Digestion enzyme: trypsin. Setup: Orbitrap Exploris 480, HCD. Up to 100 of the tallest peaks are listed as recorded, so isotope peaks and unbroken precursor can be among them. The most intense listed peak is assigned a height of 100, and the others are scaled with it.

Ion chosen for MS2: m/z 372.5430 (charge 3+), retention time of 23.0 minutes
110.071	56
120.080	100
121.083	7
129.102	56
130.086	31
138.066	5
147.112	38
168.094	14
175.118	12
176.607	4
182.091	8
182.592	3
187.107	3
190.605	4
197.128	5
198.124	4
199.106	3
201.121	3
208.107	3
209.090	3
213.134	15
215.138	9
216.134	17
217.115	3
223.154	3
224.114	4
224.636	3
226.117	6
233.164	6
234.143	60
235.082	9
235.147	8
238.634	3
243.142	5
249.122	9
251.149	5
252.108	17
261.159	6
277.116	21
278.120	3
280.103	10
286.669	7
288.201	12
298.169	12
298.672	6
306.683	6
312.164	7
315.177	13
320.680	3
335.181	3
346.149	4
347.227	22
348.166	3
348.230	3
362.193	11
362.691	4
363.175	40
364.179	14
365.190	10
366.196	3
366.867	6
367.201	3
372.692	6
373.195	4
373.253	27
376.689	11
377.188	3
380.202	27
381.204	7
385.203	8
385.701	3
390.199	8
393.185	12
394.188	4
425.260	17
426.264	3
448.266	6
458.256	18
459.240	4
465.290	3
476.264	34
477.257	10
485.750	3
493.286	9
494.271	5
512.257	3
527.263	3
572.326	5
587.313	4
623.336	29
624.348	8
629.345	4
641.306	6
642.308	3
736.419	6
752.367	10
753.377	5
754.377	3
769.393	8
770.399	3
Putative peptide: KNHLFEISK
Conf.: very strong
Also possible: none close
Error: -5.7 ppm
Matched intensity: 73%
Backbone bonds with an ion: 7 of 8
Order not fixed by the main ion series: K1-N2
Annotation: 110.07 (imm(H)) | 120.08 (imm(F)) | 121.08 (imm(F) iso1) | 129.10 (y1-H2O) | 130.09 (y1-NH3) | 147.11 (y1) | 182.09 (b3-NH3^2) | 182.59 (b3-NH3^2 iso1) | 190.61 (b3^2) | 201.12 (internal-IS) | 216.13 (y2-H2O) | 217.12 (y2-NH3) | 223.15 (internal-HL-CO) | 224.11 (internal-NH-CO) | 226.12 (b2-NH3) | 233.16 (internal-LF-CO) | 234.14 (y2) | 235.15 (y2 iso1) | 238.63 (b4-NH3^2) | 243.14 (b2) | 249.12 (internal-FE-CO) | 251.15 (internal-HL) | 252.11 (internal-NH) | 261.16 (internal-LF) | 277.12 (internal-FE) | 278.12 (internal-FE iso1) | 312.16 (b5-NH3^2) | 320.68 (b5^2) | 347.23 (y3) | 348.23 (y3 iso1) | 362.19 (b3-H2O) | 363.18 (b3-NH3) | 364.18 (b3-NH3 iso1) | 365.19 (internal-NHL) | 366.20 (internal-NHL iso1) | 366.87 (p-NH3^3) | 367.20 (p-NH3^3 iso1) | 376.69 (b6-NH3^2) | 377.19 (b6-NH3^2 iso1) | 380.20 (b3) | 381.20 (b3 iso1) | 385.20 (b6^2) | 385.70 (b6^2 iso1) | 390.20 (internal-LFE) | 458.26 (y4-H2O) | 459.24 (y4-NH3) | 465.29 (a4) | 476.26 (y4) | 485.75 (y8-NH3^2) | 493.29 (b4) | 512.26 (internal-NHLF) | 623.34 (y5) | 736.42 (y6) | 752.37 (b6-NH3) | 753.38 (b6-NH3 iso1) | 754.38 (b6-NH3 iso2) | 769.39 (b6) | 770.40 (b6 iso1)